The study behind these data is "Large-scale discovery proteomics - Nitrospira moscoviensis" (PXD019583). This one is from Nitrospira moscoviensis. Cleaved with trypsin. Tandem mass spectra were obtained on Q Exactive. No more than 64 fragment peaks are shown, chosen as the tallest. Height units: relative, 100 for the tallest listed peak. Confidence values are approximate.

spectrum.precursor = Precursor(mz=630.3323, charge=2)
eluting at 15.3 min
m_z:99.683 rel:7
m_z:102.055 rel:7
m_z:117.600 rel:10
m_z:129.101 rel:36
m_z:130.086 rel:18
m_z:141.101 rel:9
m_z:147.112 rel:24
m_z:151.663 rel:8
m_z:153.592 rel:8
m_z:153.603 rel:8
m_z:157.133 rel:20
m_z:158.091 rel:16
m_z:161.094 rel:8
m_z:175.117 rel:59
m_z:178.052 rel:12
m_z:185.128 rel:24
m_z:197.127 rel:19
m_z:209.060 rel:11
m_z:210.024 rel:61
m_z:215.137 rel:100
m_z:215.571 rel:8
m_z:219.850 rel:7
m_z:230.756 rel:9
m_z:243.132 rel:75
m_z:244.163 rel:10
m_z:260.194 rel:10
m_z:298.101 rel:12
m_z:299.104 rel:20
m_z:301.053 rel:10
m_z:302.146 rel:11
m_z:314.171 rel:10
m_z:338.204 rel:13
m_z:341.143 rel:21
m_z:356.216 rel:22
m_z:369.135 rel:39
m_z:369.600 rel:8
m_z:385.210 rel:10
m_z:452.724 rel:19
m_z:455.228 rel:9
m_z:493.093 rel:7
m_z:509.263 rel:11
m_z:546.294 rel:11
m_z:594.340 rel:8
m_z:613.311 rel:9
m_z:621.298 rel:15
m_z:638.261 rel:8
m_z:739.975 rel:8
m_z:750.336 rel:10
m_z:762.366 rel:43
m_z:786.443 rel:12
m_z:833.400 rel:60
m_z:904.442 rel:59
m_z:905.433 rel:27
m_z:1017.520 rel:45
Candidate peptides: {"EIIAASEENKR": "99%"}
Modified residues: none; Monoisotopic mass: 1258.6517 Da; Error: -1.3 ppm; Intensity explained: 52%; Cleavages seen: 6 of 10; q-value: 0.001; Taxon: Nitrospira moscoviensis; Measured neutral mass: 1258.650 Da
Fragment annotation: 102.055 a1 | 157.133 internal IA-CO | 158.091 y1-NH3 | 175.117 y1 | 185.128 internal IA | 215.137 a2 | 243.132 b2 | 338.204 b3-H2O | 356.216 b3 | 452.724 y8++ | 509.263 y9++ | 546.294 y4 | 762.366 y6 | 833.400 y7 | 904.442 y8 | 1017.520 y9